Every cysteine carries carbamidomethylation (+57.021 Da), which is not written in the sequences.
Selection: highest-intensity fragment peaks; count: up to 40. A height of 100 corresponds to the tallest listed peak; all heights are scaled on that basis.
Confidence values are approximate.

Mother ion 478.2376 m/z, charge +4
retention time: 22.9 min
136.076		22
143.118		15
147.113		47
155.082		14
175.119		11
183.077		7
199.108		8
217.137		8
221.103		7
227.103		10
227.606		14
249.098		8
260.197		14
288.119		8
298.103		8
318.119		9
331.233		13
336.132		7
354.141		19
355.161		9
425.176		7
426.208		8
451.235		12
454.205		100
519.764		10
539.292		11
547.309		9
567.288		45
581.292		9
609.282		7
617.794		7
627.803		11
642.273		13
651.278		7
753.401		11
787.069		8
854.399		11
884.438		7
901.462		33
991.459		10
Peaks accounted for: {"y1 +K": 147.113, "y2 +I": 260.197, "y3 +A": 331.233, "y5 +SE": 547.309, "y8 +PEQ": 901.462, "y8^2": 451.235, "y9^2 +H": 519.764, "y11^2 +SE": 627.803, "y8-NH3": 884.438, "b2-H2O": 183.077, "b3-H2O": 298.103, "b4-H2O": 454.205, "b4-H2O^2": 227.606, "b5-H2O": 567.288, "b8-H2O": 854.399, "b9-H2O": 991.459, "b11-H2O^2": 609.282, "a3": 288.119, "internal-PE-CO": 199.108, "internal-PE": 227.103, "internal-SEH-H2O": 336.132, "internal-SEH": 354.141, "internal-PEQ": 355.161, "internal-ASEH": 425.176, "internal-PEQSEA": 642.273}
Proposed sequence: EADRLASEHPEQSEAIK
Posterior probability: 0.90
Modified residues: none
Formula: C79H128N24O31
Calculated monoisotopic mass: 1908.9177 Da
Precursor mass error: +1.9 ppm
Protein: Spectrin beta chain (LOC127373463, A0A8C4HQD9)
Location: 1049-1065
Residues the ladder does not order: E1-A6, S7-E8, P10-Q12, S13-E14

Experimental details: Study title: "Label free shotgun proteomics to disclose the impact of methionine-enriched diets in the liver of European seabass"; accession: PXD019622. The sample comes from Dicentrarchus labrax. Recorded for this sample: material: liver; time: 85 days of feeding. The sample was digested using trypsin. Instrument: Q Exactive.